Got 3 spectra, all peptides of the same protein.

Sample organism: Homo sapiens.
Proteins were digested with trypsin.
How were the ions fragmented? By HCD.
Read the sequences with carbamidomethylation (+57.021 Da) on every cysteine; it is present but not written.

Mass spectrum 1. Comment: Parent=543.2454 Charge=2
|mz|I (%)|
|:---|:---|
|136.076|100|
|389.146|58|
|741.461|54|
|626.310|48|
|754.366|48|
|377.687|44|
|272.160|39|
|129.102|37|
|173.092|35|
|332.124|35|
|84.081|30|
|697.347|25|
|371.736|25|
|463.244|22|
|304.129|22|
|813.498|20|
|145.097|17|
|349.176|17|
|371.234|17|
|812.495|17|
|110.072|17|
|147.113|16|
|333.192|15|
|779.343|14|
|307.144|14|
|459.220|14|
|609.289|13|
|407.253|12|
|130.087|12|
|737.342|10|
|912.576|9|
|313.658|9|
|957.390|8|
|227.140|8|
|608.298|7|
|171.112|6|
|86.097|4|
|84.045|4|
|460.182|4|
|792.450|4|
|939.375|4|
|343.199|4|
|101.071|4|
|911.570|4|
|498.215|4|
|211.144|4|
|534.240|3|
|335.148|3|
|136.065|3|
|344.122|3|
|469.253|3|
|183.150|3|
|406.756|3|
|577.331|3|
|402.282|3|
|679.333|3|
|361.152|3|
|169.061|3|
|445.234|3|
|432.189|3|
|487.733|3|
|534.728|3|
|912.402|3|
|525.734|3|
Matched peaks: 147.11 y1+ +K; 307.14 y2+ +C; 463.24 y3+ +R; 626.31 y4+ +Y; 313.66 y4++; 697.35 y5+ +A; 349.18 y5++; 754.37 y6+ +G; 377.69 y6++; 459.22 y7++ +Y; 487.73 y8++ +G; 169.06 b2+ +[Gln->pyro-Glu]-QG; 332.12 b3+ +Y; 389.15 b4+ +G; 460.18 b5+ +A; 779.34 b7+ +YR; 939.38 b8+ +C; 129.10 y1-H2O+; 130.09 y1-NH3+; 445.23 y3-H2O+; 608.30 y4-H2O+; 737.34 y6-NH3+; 84.05 a1+; 304.13 a3+; 361.15 a4+; 432.19 a5+; 534.24 precursor-H2O++; 534.73 precursor-NH3++; 84.08 Imm-K-NH3; 101.07 Imm-Q; 136.08 Imm-Y
Rank 1: [Gln->pyro-Glu]-QGYGAYRCK
Probability correct: 99%

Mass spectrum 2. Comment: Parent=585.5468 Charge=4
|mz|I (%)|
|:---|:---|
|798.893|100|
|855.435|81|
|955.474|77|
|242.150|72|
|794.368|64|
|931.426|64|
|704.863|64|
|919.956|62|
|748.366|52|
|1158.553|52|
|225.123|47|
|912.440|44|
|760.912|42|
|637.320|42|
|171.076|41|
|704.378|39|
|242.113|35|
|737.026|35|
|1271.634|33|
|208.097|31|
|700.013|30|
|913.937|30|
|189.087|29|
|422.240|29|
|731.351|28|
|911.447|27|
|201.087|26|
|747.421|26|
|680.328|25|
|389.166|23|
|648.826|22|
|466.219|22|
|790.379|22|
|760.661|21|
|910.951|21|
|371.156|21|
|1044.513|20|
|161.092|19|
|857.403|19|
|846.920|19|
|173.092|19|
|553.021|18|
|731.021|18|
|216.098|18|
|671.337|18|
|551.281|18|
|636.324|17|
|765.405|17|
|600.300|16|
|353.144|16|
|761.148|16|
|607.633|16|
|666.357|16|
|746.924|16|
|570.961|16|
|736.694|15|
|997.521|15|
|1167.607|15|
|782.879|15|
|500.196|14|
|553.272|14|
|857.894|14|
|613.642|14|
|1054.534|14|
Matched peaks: 422.24 y3+ +FQK; 551.28 y4+ +E; 680.33 y5+ +E; 794.37 y6+ +N; 931.43 y7+ +H; 466.22 y7++; 1044.51 y8+ +I; 1158.55 y9+ +N; 1271.63 y10+ +L; 636.32 y10++; 748.37 y12++ +SH; 798.89 y13++ +T; 855.44 y14++ +L; 919.96 y15++ +E; 613.64 y15+++; 955.47 y16++ +A; 637.32 y16+++; 700.01 y18+++ +ST; 242.15 b2+ +LQ; 790.38 y13-NH3++; 846.92 y14-NH3++; 910.95 y15-H2O++; 911.45 y15-NH3++; 225.12 b2-NH3+; 161.09 int ST-CO; 171.08 int ST-H2O; 173.09 int TA; 189.09 int ST; 201.09 int AE; 216.10 int QS; 389.17 int STAE
Rank 1: LQSTAELTSHLNIHNEEFQK
Probability correct: 99%

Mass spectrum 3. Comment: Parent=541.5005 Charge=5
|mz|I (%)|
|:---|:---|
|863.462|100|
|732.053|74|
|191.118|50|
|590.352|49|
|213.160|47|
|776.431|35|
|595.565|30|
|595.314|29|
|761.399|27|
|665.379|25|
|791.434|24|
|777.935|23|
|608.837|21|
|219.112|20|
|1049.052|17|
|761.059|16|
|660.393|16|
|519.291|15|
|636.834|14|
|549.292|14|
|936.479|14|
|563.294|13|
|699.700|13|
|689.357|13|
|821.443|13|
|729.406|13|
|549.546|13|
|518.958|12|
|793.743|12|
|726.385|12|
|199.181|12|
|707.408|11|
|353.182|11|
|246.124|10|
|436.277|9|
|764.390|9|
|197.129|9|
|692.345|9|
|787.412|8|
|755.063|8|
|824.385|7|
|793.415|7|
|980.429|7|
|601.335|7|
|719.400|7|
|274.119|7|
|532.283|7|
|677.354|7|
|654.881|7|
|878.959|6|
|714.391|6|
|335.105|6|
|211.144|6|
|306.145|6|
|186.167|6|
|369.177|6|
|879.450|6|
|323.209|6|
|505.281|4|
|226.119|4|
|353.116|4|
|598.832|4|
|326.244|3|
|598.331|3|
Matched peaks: 436.28 y7++; 608.84 y10++ +SEE; 665.38 y11++ +L; 729.41 y12++ +Q; 777.94 y13++ +P; 518.96 y13+++; 821.44 y14++ +S; 878.96 y15++ +D; 936.48 y16++ +D; 1049.05 y18++ +PK; 699.70 y18+++; 732.05 y19+++ +P; 761.06 y20+++ +S; 793.42 y21+++ +P; 213.16 b2+ +VI; 326.24 b3+ +I; 323.21 int PPK; 519.29 y13+++ isotope; 761.40 y20+++ isotope; 793.74 y21+++ isotope
Rank 1: VIIPSPPKDDSPQLSEELRRAVEK
Probability correct: 99%

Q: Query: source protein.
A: Zinc finger protein 462 (ZNF462, Q96JM2).